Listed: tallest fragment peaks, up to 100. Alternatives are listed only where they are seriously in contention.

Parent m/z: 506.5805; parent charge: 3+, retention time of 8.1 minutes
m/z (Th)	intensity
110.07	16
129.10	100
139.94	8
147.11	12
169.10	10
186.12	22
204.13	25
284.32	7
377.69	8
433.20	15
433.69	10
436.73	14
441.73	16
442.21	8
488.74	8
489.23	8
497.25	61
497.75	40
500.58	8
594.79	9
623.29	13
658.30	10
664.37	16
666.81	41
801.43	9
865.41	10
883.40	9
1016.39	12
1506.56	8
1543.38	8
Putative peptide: GKSGSNDAHAEFLGK
ID confidence: 99%
Monoisotopic mass: 1516.7270 Da
From protein: M18 family aminopeptidase (CPZ25_005430, A0A4P9C837)
Protein positions: 391-405
Organism: Eubacterium maltosivorans
Precursor neutral mass: 1516.720 Da
Residues the ladder does not order: G1-K2, S5-D7, A10-L13
Fragment assignments: 147.11 is y1, 204.13 is y2, 664.37 is y6, 801.43 is y7, 436.73 is y8(2+), 594.79 is y11(2+), 623.29 is y12(2+), 666.81 is y13(2+), 186.12 is b2, 129.10 is y1-H2O, 658.30 is y13-NH3(2+), 169.10 is b2-NH3, 500.58 is precursor-H2O(3+), 110.07 is H immonium

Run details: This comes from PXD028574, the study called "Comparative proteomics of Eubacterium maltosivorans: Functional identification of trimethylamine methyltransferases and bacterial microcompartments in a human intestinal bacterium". Sample source (organism): Eubacterium maltosivorans. The sample: material: cells; medium: basal medium with 2.5 g/L peptone and 2.5 g/L yeast extract; time: late exponential phase. The digesting enzyme was trypsin. Note that the data were acquired on Orbitrap Exploris 480 with HCD fragmentation.